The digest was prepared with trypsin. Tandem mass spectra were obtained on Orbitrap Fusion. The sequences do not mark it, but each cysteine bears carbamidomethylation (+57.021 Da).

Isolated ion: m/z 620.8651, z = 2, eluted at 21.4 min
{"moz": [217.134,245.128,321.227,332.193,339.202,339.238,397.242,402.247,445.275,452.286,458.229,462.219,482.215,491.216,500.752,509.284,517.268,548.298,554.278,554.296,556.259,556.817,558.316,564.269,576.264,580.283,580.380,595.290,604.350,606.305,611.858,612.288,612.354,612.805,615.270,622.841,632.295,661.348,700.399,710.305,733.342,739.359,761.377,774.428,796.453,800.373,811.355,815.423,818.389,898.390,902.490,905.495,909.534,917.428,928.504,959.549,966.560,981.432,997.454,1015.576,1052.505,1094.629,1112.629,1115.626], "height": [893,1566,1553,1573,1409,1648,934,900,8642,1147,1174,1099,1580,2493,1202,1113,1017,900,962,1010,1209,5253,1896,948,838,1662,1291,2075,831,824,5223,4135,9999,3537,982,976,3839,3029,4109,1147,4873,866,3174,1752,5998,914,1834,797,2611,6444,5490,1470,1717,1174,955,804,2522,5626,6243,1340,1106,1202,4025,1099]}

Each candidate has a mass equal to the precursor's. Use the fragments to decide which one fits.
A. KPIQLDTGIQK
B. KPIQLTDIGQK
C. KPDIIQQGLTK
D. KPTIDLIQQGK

B: KPIQLTDIGQK.

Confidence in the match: near certain, 99%
Peak assignments:
y3 +GQK: 332.193
y4 +I: 445.275
y6 +TD: 661.348
y7 +L: 774.428
y8 +Q: 902.490
y9 +I: 1015.576
y10 +P: 1112.629
y10^2: 556.817
b3 +KPI: 339.238
b5 +QL: 580.380
b7 +TD: 796.453
b8 +I: 909.534
b9 +G: 966.560
b10 +Q: 1094.629
y10-NH3^2: 548.298
b3-H2O: 321.227
p-H2O^2: 611.858
p-NH3^2: 612.354
int PIQ: 339.202
int PIQL: 452.286